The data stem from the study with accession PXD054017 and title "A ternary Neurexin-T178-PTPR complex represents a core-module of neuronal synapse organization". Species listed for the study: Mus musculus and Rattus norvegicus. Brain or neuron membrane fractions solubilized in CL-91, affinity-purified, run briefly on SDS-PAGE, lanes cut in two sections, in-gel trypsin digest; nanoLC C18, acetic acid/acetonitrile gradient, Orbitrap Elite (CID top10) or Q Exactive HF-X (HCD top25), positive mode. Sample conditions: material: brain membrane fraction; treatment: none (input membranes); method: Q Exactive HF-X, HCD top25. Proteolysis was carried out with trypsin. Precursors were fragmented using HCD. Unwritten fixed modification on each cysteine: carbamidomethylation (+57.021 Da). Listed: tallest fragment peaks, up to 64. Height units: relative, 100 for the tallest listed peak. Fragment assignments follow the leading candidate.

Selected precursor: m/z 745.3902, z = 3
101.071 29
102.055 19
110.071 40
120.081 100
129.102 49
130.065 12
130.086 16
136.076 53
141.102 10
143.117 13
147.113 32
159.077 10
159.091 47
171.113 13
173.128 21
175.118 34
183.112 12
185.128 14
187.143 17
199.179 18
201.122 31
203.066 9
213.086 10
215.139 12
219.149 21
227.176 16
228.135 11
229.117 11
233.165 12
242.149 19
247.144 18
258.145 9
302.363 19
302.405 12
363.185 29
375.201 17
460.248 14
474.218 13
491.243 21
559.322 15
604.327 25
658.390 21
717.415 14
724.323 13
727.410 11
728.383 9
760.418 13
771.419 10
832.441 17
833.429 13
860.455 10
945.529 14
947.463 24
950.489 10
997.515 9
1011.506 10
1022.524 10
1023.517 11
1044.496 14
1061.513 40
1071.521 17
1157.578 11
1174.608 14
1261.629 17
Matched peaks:
147.113	y1 +K
363.185	y3 +SE
491.243	y4 +Q
604.327	y5 +L
717.415	y6 +I
832.441	y7 +D
947.463	y8 +D
1061.513	y9 +N
1174.608	y10 +L
1261.629	y11 +S
247.144	b2 +VF
375.201	b3 +Q
559.322	b5 +LA
658.390	b6 +V
860.455	b8 +SD
129.102	y1-H2O
130.086	y1-NH3
258.145	y2-H2O
130.065	y2-NH3++
474.218	y4-NH3
1044.496	y9-NH3
1157.578	y10-NH3
727.410	b7-H2O
728.383	b7-NH3
219.149	a2
143.117	AV-CO internal
171.113	AV internal
173.128	LS-CO internal
183.112	LS-H2O internal
185.128	LA internal
199.179	IL-CO internal
201.122	LS internal
203.066	SD internal
227.176	IL internal
228.135	LN internal
229.117	DL internal
242.149	QL internal
460.248	FQLA internal
101.071	imm Q
102.055	imm E
120.081	imm F
Ranked matches:
  VFQLAVSDLSLNDDILQSEK, confident, 99%
Elemental formula: C98H160N24O35
Bond coverage: 15 of 19
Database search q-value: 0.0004
Residues whose order the peaks leave open: V1-F2, L4-A5, S7-D8, S18-E19